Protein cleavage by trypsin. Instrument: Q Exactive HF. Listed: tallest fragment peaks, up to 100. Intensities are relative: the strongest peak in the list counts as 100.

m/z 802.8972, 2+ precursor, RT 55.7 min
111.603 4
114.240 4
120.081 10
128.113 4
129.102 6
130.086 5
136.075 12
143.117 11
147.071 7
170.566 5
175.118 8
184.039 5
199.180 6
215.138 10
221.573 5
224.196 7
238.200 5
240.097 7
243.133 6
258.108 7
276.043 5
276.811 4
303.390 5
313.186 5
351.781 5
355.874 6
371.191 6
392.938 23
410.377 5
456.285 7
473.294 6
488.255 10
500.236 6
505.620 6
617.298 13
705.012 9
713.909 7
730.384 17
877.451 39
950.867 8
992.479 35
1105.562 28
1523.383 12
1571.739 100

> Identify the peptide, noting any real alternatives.
LEQELDFIEGQQR
Posterior probability: 99%

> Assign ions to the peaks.
  175.118 y1
  488.255 y4
  617.298 y5
  730.384 y6
  877.451 y7
  992.479 y8
  1105.562 y9
  243.133 b2
  371.191 b3
  500.236 b4
  215.138 a2
  120.081 immonium F

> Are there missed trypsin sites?
No missed sites.